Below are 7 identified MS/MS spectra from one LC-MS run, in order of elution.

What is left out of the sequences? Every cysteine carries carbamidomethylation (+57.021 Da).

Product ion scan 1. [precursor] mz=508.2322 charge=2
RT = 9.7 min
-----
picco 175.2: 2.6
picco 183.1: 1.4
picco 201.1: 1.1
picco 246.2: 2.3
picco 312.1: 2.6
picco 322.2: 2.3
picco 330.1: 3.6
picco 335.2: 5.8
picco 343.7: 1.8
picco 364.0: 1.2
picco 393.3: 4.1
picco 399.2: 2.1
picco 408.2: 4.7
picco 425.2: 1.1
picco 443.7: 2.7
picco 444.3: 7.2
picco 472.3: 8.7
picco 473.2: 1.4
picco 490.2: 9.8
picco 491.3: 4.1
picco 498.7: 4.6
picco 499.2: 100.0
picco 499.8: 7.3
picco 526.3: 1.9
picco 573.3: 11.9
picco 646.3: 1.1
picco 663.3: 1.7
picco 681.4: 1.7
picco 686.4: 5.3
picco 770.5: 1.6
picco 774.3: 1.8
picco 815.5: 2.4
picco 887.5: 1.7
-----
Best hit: EAELTHCR
Assignment confidence: 99%
Precursor mass error: -5.3 ppm
Precursor neutral mass: 1014.450 Da
Assignments: y(1) 175.2; b(2) 201.1; b(3)-H2O 312.1; b(3) 330.1; y(2) 335.2; y(6)^2 408.2; b(4)-H2O 425.2; y(7)^2 443.7; y(3) 472.3; y(3) 13C 473.2; precursor-H2O^2 499.2; y(4) 573.3; b(6)-H2O 663.3; b(6) 681.4; y(5) 686.4; y(6) 815.5

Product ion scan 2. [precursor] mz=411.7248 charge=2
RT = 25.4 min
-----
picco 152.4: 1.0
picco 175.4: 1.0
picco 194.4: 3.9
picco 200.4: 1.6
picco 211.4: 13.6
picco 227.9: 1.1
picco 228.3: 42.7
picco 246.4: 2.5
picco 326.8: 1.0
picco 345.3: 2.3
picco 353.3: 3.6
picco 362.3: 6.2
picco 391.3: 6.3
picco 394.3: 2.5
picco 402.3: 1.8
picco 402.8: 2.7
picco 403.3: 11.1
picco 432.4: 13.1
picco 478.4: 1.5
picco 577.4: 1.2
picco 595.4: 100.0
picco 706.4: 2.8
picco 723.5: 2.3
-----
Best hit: VQYSVAR
Assignment confidence: 99%
Precursor mass error: -5.5 ppm
Organism: Prymnesium parvum
Precursor neutral mass: 821.435 Da
Assignments: b(2)-NH3 211.4; b(2) 228.3; y(2) 246.4; y(3) 345.3; y(6)-H2O^2 353.3; y(6)^2 362.3; b(3) 391.3; precursor-H2O^2 402.8; y(4) 432.4; b(4) 478.4; y(5) 595.4; y(6)-NH3 706.4; y(6) 723.5

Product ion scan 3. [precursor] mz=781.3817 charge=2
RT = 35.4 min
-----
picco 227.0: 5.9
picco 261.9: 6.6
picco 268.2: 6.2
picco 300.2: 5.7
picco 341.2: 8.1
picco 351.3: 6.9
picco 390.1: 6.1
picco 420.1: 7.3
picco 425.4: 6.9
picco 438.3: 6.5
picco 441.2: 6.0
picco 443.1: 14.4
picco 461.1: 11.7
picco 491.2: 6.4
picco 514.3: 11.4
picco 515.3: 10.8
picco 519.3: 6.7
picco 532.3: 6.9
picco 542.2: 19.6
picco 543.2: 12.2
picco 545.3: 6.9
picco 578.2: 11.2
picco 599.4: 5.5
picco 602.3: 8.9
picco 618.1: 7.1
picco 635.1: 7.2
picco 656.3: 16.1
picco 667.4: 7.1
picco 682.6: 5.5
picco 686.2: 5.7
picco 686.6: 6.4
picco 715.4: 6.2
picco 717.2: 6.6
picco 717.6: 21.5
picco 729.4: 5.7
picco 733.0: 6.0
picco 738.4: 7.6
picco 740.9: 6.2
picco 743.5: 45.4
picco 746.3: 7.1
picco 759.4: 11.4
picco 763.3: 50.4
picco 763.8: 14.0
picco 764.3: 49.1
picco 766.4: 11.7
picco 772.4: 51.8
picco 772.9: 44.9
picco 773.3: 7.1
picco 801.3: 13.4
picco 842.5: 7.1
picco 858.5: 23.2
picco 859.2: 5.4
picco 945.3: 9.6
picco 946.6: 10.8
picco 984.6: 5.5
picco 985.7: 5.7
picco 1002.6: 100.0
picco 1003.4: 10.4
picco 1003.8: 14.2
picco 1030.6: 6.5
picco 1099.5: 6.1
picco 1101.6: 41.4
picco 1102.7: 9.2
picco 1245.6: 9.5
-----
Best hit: GTCAAVGSPSELKER
Assignment confidence: 99%
Precursor mass error: -5.0 ppm
Precursor neutral mass: 1560.749 Da
Assignments: b(4) 390.1; b(5)-H2O 443.1; b(5) 461.1; a(6) 532.3; b(6)-H2O 542.2; y(4) 545.3; b(7)-H2O 599.4; y(5)-H2O 656.3; b(8)-H2O 686.2; precursor-H2O^2 772.4; b(9) 801.3; y(7) 858.5; y(8) 945.3; y(9)-H2O 984.6; y(9) 1002.6; y(9) 13C 1003.4; y(10) 1101.6; y(10) 13C 1102.7

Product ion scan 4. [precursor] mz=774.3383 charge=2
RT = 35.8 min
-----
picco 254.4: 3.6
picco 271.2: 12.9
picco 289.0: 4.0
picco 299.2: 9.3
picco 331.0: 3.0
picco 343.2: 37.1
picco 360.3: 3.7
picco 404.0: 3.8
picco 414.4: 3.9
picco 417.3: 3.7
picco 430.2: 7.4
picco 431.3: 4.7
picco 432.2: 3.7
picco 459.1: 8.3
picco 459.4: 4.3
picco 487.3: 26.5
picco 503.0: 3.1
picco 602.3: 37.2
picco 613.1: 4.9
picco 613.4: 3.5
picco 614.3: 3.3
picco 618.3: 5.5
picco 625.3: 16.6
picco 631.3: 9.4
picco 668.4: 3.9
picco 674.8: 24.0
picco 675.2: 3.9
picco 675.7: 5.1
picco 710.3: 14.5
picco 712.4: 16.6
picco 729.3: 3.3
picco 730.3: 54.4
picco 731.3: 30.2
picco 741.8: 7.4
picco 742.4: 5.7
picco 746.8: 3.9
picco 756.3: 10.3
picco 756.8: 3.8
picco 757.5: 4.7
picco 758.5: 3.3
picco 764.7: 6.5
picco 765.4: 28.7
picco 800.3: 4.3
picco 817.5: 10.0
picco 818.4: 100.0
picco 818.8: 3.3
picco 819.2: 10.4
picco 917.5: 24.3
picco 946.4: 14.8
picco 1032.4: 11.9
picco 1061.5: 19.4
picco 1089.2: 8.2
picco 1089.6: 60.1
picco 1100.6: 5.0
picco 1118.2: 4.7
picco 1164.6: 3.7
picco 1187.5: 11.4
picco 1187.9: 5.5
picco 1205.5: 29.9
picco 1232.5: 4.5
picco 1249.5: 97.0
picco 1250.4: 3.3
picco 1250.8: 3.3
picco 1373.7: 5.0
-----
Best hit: GAAVCGDVSEDGSPAR
Assignment confidence: 99%
Precursor mass error: -4.0 ppm
Organism: Prymnesium parvum
Precursor neutral mass: 1546.662 Da
Assignments: a(4) 271.2; b(4) 299.2; y(3) 343.2; y(4) 430.2; b(5) or y(9)^2 459.1; y(5) 487.3; y(6) 602.3; b(7)-H2O 613.1; y(12)^2 625.3; b(7) 631.3; y(13)^2 674.8; y(14)^2 710.3; b(8)-H2O 712.4; b(8) 730.3; precursor-H2O^2 765.4; b(9) 817.5; y(8) 818.4; y(9) 917.5; b(10) 946.4; y(10) 1032.4; b(11) 1061.5; y(11) 1089.6; b(13)-H2O 1187.5; b(13) 1205.5; y(12)-NH3 1232.5; y(12) 1249.5; y(12) 13C 1250.4; b(15) 1373.7

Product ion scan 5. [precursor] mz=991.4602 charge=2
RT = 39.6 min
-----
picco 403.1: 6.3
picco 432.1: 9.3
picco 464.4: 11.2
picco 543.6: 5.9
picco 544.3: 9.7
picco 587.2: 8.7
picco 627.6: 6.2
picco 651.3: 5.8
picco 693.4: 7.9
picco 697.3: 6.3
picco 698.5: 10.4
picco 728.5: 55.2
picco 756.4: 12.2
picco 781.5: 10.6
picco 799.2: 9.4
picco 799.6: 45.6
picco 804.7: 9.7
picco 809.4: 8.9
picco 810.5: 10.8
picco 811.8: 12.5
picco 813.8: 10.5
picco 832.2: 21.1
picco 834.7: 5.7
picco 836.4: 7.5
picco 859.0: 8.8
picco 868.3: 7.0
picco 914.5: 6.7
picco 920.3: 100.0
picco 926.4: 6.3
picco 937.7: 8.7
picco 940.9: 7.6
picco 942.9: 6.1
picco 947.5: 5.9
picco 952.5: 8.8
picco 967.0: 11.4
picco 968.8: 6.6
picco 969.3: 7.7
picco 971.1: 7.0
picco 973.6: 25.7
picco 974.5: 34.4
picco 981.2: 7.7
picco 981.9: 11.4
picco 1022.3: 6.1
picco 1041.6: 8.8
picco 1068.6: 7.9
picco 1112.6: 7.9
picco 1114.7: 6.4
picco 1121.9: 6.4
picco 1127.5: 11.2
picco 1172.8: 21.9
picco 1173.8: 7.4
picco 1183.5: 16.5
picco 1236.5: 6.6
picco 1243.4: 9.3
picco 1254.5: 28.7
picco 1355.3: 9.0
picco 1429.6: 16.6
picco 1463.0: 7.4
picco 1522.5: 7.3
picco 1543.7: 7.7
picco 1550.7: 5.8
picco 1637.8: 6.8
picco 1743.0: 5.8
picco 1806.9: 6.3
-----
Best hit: AAPAQGGGEEEADAPQASVAR
Assignment confidence: 99%
Precursor mass error: -4.0 ppm
Organism: Prymnesium parvum
Precursor neutral mass: 1980.906 Da
Assignments: y(4) 432.1; y(7) 728.5; y(8)-H2O 781.5; y(8) 799.6; y(17)^2 836.4; b(10) 868.3; y(9) 914.5; y(19)^2 920.3; a(11) 969.3; b(12) 1068.6; b(13) 1183.5; b(14)-H2O 1236.5; y(12) 1243.4; b(14) 1254.5; y(14) 1429.6; y(16) 1543.7; b(17) 1550.7; b(18) 1637.8

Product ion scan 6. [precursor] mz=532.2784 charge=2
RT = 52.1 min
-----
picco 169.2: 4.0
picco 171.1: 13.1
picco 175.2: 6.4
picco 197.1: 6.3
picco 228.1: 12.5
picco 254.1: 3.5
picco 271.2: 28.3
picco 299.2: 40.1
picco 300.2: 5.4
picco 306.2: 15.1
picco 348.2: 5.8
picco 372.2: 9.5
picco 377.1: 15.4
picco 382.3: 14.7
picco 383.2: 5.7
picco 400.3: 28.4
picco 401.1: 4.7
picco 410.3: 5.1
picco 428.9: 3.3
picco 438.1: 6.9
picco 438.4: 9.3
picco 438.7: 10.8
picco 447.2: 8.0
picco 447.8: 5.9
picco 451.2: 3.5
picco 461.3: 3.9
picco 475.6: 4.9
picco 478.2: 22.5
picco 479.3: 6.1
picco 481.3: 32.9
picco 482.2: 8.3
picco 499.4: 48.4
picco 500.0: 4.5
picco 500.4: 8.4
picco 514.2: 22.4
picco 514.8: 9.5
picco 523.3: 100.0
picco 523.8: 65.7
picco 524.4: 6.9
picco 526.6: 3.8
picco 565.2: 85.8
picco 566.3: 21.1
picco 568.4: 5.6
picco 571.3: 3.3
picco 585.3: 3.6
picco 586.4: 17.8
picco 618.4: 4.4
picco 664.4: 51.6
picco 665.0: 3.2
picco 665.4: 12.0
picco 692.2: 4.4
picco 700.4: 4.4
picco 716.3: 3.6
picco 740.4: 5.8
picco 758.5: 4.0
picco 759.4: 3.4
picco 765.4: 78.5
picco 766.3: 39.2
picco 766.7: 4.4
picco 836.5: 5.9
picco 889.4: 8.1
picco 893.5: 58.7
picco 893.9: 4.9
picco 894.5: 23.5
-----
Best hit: GIGATVSTAMR
Assignment confidence: 99%
Precursor mass error: -6.5 ppm
Organism: Prymnesium parvum
Precursor neutral mass: 1062.542 Da
Assignments: b(2) 171.1; y(1) 175.2; b(3) 228.1; a(4) 271.2; b(4) 299.2; y(2) 306.2; a(5) 372.2; y(3) 377.1; b(5)-H2O 382.3; b(5) 400.3; b(5) 13C 401.1; y(9)-H2O^2 438.4; y(9)^2 447.2; y(4)-NH3 461.3; y(4) 478.2; y(4) 13C 479.3; b(6)-H2O 481.3; b(6)-H2O 13C 482.2; b(6) 499.4; precursor-H2O^2 523.3; y(5) 565.2; y(5) 13C 566.3; b(7)-H2O 568.4; b(7) 586.4; y(6) 664.4; b(9)-H2O 740.4; b(9) 758.5; y(7) 765.4; y(7) 13C 766.3; y(8) 836.5; b(10) 889.4; y(9) 893.5

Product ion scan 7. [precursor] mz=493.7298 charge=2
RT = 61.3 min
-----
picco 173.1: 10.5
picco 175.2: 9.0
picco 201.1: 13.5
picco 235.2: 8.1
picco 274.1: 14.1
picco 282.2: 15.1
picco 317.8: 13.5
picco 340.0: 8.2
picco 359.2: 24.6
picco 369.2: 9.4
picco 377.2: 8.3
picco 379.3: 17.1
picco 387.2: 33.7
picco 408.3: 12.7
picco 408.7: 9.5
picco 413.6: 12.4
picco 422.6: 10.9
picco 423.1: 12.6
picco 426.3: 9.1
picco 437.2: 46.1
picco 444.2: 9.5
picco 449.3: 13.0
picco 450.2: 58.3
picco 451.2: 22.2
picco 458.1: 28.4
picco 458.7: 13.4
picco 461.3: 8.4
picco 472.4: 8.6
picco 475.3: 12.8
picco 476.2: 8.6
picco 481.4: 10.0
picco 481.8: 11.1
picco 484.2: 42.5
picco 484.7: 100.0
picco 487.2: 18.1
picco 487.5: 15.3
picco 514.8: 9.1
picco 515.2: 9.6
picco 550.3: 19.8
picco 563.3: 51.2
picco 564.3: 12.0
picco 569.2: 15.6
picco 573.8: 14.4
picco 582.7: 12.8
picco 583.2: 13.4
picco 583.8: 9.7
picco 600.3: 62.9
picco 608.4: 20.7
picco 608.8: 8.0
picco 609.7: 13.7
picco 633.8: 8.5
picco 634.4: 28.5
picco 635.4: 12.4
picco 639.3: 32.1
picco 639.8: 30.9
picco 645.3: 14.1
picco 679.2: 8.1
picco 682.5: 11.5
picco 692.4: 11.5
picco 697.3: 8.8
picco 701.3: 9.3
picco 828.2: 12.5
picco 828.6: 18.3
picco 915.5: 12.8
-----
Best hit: GTDLYFDR
Assignment confidence: 99%
Precursor mass error: -5.5 ppm
Organism: Prymnesium parvum
Precursor neutral mass: 985.445 Da
Assignments: y(1) 175.2; b(3) 274.1; b(4)-H2O 369.2; b(4) 387.2; y(3) 437.2; precursor-H2O^2 484.7; b(5) 550.3; y(4) 600.3; b(6) 697.3

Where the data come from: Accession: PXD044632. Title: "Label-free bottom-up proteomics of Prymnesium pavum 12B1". Sample source (organism): Prymnesium parvum. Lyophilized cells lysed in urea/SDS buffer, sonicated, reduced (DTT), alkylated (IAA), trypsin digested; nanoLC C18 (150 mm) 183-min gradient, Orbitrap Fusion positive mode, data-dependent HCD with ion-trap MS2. Recorded for this sample: strain: 12B1; material: lyophilized cell pellet; extract: tryptic peptides (urea/SDS lysate). Protein digestion was performed with trypsin. These are CID spectra acquired on Orbitrap Fusion. Fragments were measured at unit resolution, so match them within 0.5 m/z.